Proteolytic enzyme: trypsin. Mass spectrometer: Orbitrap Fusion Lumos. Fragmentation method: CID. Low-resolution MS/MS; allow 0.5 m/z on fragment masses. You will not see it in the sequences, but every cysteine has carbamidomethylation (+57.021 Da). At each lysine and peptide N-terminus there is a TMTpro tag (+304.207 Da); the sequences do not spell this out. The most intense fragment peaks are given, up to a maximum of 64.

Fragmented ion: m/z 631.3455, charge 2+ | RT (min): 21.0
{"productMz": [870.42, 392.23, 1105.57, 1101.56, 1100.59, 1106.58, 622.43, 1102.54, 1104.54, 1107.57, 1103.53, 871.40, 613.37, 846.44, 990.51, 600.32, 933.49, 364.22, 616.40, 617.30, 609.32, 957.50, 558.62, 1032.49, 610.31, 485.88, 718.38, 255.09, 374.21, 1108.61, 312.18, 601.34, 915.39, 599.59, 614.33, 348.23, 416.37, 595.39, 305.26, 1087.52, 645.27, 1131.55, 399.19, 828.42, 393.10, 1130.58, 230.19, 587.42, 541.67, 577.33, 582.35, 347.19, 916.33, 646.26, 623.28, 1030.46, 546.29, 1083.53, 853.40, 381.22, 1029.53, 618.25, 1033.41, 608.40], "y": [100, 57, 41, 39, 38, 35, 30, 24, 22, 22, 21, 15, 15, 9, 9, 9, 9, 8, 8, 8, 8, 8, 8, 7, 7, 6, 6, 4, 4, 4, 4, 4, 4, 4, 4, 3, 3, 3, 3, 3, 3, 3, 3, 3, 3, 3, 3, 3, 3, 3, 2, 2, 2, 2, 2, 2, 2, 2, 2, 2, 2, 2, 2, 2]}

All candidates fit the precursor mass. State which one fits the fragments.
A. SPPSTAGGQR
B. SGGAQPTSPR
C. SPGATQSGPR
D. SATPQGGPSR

C (SPGATQSGPR). Match counts for b and y ions: 3 for A, 5 for B, 11 for C and 6 for D.

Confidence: confident
Peaks accounted for: 645.27 = y6; 870.42 = y9; 392.23 = b1; 546.29 = b3; 617.30 = b4; 718.38 = b5; 846.44 = b6; 933.49 = b7; 990.51 = b8; 1087.52 = b9; 255.09 = y2-NH3; 312.18 = y3-NH3; 399.19 = y4-NH3; 853.40 = y9-NH3; 600.32 = b4-NH3; 828.42 = b6-H2O; 915.39 = b7-H2O; 364.22 = a1; 622.43 = p-H2O 2+; 393.10 = b1 M+1; 601.34 = b4-NH3 M+1; 618.25 = b4 M+1; 871.40 = y9 M+1; 916.33 = b7-H2O M+1